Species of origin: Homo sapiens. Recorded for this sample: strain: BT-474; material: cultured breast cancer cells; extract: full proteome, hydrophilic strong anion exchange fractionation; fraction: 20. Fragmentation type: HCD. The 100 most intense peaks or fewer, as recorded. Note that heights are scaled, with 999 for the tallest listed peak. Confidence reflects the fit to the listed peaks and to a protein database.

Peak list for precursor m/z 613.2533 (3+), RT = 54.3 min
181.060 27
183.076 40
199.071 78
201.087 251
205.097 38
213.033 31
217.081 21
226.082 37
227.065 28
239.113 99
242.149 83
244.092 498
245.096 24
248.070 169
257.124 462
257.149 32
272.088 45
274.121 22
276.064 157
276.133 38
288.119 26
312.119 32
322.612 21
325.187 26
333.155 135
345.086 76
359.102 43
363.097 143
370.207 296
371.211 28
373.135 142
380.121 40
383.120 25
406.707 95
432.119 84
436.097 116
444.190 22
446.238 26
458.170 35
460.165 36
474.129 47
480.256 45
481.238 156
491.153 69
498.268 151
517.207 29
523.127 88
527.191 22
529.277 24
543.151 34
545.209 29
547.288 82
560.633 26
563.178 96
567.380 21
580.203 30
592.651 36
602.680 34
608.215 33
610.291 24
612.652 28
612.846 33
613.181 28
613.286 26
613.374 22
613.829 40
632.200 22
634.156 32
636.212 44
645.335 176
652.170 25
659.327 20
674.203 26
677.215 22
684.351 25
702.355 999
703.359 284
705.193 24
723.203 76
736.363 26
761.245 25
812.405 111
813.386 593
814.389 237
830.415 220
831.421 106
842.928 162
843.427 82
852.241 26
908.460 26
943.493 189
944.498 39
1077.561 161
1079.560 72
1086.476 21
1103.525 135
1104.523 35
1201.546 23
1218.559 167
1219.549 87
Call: [+43.0058]-EAESC[+57.0215]DC[+57.0215]LQGFQLTH, probability 0.99
PTMs: carbamylation on the N-terminus, carbamidomethylation on C5 and carbamidomethylation on C7
Mass error: -1.4 ppm
Explained intensity: 75%
Cleavages seen: 12 of 14
Stretches of unproven order: E1-A2, T14-H15
Explained peaks:
183.076,int(AE-H2O)
199.071,int(ES-H2O)
201.087,int(AE)
205.097,int(GF)
217.081,int(ES)
226.082,b2-H2O
239.113,y2-H2O
242.149,int(LQ)
244.092,b2
245.096,b2+i
248.070,int(SC[+57.0215])
257.124,y2
274.121,int(C[+57.0215]L)
276.064,int(C[+57.0215]D)
276.133,int(FQ)
288.119,int(AES)
333.155,int(QGF)
345.086,int(SC[+57.0215]D-H2O)
363.097,int(SC[+57.0215]D)
370.207,y3
371.211,y3+i
373.135,b3
406.707,y7-H2O^2
436.097,int(C[+57.0215]DC[+57.0215])
446.238,int(LQGF)
460.165,b4
480.256,y4-H2O
481.238,y4-NH3
498.268,y4
517.207,int(DC[+57.0215]LQ)
523.127,int(SC[+57.0215]DC[+57.0215])
645.335,y5
684.351,y6-H2O
702.355,y6
703.359,y6+i
812.405,y7-H2O
813.386,y7-NH3
814.389,y7-NH3+i
830.415,y7
831.421,y7+i
943.493,y8
944.498,y8+i
1103.525,y9
1104.523,y9+i
1218.559,y10